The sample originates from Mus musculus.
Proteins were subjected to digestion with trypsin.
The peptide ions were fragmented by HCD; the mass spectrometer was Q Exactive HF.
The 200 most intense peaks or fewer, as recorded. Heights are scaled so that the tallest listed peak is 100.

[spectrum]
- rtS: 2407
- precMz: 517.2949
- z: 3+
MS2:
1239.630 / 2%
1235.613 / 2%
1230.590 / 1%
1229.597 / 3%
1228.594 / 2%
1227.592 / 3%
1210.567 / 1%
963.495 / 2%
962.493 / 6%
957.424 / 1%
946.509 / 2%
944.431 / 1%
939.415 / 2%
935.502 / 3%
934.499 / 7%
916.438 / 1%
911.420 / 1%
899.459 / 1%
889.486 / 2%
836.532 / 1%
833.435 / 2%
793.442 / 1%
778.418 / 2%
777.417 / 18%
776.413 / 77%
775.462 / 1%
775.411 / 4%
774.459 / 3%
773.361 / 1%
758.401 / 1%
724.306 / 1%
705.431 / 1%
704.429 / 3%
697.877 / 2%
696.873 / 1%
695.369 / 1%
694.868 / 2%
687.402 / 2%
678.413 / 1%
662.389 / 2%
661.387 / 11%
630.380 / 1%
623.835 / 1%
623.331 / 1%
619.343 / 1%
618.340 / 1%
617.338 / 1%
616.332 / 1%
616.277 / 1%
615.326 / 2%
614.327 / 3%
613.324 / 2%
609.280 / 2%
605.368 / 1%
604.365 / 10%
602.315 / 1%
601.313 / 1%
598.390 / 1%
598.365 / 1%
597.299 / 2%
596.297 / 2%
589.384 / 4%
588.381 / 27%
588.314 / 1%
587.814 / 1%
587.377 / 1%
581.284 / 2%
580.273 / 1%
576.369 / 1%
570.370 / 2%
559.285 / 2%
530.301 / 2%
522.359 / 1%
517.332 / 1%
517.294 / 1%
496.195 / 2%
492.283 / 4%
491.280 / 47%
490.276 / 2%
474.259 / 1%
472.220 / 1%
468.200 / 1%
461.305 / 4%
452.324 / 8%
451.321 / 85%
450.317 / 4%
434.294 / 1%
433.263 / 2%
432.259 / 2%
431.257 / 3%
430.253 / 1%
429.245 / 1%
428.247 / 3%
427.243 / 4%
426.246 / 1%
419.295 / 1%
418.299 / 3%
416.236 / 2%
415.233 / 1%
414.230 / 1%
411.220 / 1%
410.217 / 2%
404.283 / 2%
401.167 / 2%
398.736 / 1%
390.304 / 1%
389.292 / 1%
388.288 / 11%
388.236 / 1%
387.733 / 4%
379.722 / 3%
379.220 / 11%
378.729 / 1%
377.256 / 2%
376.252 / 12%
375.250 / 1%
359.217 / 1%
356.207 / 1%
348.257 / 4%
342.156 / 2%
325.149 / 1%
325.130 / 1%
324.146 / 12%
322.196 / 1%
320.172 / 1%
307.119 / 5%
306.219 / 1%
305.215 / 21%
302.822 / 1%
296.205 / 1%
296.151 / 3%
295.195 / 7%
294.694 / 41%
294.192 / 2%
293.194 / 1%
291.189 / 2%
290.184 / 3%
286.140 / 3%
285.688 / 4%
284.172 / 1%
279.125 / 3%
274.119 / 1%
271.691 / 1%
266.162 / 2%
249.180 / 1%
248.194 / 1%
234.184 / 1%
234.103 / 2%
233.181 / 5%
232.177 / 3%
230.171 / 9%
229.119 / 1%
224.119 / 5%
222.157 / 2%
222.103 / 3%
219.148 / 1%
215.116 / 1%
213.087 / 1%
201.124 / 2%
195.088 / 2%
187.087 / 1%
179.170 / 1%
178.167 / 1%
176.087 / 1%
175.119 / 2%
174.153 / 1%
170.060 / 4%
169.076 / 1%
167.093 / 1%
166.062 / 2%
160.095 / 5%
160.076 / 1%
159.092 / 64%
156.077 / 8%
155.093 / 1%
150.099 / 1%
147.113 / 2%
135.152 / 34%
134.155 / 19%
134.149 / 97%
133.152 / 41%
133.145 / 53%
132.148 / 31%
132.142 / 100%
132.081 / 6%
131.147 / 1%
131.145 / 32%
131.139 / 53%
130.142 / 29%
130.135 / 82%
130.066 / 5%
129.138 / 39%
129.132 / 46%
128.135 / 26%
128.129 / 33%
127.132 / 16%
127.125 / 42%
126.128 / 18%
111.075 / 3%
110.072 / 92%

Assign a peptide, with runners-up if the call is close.
[TMTpro]-ADLGDWHK[TMTpro]
Estimated probability: 0.99
Lower-ranked matches: none found

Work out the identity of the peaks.
110.072 is imm H, 111.075 is imm H isotope, 126.128 is reporter, 127.125 is reporter, 127.132 is reporter, 128.129 is reporter, 128.135 is reporter, 129.132 is reporter, 129.138 is reporter, 130.135 is reporter, 130.142 is reporter, 131.139 is reporter, 131.145 is reporter, 131.147 is reporter, 132.142 is reporter, 132.148 is reporter, 133.145 is reporter, 133.152 is reporter, 134.149 is reporter, 134.155 is reporter, 135.152 is reporter, 159.092 is imm W, 160.095 is imm W isotope, 201.124 is DL-CO internal, 229.119 is DL internal, 286.140 is DLG internal, 294.694 is y2++, 295.195 is y2++ isotope, 296.151 is WH-CO internal, 305.215 is tag ion, 306.219 is tag ion isotope, 324.146 is WH internal, 325.149 is WH internal isotope, 348.257 is a1+, 376.252 is b1+, 377.256 is b1+ isotope, 379.220 is y3-NH3++, 379.722 is y3-NH3++ isotope, 387.733 is y3++, 388.236 is y3++ isotope, 401.167 is DLGD internal, 434.294 is y1-NH3+, 451.321 is y1+, 452.324 is y1+ isotope, 472.220 is LGDW internal, 491.280 is b2+, 492.283 is b2+ isotope, 496.195 is GDWH internal, 517.294 is parent+++, 530.301 is y6++, 570.370 is y2-H2O+, 576.369 is a3+, 587.814 is y7++, 588.314 is y7++ isotope, 588.381 is y2+, 589.384 is y2+ isotope, 604.365 is b3+, 605.368 is b3+ isotope, 661.387 is b4+, 662.389 is b4+ isotope, 758.401 is b5-H2O+, 774.459 is y3+, 775.462 is y3+ isotope, 776.413 is b5+, 777.417 is b5+ isotope, 778.418 is b5+ 2nd isotope, 889.486 is y4+, 934.499 is a6+, 935.502 is a6+ isotope, 946.509 is y5+, 962.493 is b6+, 963.495 is b6+ isotope

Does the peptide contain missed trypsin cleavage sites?
No missed sites.

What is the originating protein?
Titin (Ttn, A2ASS6), residues 30084 to 30091.

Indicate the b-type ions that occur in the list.
b1, b2, b3, b4, b5 and b6.

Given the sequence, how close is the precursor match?
By calculation the m/z is 517.2921, which means an error of +5.3 ppm.